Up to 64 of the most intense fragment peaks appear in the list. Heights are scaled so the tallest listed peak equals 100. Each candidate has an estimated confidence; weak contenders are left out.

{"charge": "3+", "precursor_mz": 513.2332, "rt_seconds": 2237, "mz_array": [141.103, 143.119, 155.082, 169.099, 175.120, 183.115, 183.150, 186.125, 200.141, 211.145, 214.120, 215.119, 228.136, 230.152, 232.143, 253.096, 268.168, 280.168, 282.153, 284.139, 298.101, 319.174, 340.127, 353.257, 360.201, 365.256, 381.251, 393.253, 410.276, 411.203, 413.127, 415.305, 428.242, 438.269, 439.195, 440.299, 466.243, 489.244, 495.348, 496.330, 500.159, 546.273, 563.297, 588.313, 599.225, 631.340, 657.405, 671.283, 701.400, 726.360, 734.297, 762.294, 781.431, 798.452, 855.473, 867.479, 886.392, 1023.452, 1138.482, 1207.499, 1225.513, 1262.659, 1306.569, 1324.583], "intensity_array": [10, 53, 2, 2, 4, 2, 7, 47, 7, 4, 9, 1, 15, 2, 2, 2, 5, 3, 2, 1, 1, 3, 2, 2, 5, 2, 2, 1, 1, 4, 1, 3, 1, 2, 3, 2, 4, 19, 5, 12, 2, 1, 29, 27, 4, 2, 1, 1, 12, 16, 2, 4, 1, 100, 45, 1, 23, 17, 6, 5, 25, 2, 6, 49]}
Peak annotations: {"y1 +R": 175.120, "y2 +G": 232.143, "y3 +S": 319.174, "y4 +F": 466.243, "y5 +P": 563.297, "y5(2+)": 282.153, "y6 +Y": 726.360, "y7 +C[Carbamidomethyl]": 886.392, "y8 +H": 1023.452, "y9 +D": 1138.482, "y10 +S": 1225.513, "y11 +V": 1324.583, "b2 +[Carbamidomethyl]-GV": 214.120, "b11": 1306.569, "y2-NH3": 215.119, "y5-NH3": 546.273, "y10-H2O": 1207.499, "a2": 186.125, "int SDH": 340.127, "int DHC[Carbamidomethyl]": 413.127, "int VSDH": 439.195, "int SDHC[Carbamidomethyl]": 500.159}
Call: [Carbamidomethyl]-GVVSDHC[Carbamidomethyl]YPFSGR
Estimated confidence: fair, 70%

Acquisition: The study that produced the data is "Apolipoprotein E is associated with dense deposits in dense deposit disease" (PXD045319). Taxonomy: Homo sapiens. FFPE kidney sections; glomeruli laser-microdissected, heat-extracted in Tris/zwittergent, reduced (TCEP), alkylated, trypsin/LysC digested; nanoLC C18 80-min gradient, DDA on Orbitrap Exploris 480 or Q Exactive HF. The sample: material: laser-microdissected glomeruli (FFPE kidney biopsy); clinical group: C3 glomerulonephritis. The digestion used trypsin.